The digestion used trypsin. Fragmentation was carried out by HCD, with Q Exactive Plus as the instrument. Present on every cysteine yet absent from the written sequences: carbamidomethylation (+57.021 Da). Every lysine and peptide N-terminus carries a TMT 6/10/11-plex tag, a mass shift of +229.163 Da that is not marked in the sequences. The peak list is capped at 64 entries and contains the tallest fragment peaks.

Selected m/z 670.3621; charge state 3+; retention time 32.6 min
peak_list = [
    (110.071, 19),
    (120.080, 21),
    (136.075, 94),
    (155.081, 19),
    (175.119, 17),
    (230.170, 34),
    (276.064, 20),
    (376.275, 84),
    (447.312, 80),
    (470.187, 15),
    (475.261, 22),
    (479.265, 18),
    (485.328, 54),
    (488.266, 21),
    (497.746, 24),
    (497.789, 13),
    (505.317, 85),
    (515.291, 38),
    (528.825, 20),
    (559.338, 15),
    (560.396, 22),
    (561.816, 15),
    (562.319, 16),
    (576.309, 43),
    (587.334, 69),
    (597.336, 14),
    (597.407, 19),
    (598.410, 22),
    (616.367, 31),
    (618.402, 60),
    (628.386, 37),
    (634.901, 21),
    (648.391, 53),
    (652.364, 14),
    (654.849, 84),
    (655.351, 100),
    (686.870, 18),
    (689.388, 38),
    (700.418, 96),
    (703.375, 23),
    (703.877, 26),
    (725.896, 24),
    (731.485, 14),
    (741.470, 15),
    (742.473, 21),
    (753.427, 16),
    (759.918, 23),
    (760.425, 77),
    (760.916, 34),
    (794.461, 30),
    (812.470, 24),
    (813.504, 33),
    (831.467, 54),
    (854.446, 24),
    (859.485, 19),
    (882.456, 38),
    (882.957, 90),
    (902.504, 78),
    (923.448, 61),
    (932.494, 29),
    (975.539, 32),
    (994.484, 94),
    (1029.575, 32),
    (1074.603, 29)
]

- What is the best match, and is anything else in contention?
  ALAYCDAIAAAITAQTR [confident, 99%]

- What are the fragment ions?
  136.075 (Imm-Y); 994.484 (b7); 902.504 (y9); 760.425 (y7); 923.448 (b6); 485.328 (b3); 831.467 (y8); 648.391 (b4); 576.309 (y5); 689.388 (y6); 230.170 (whole tag); 475.261 (y4); 175.119 (y1)

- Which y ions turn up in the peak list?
  y1, y4, y5, y6, y7, y8 and y9.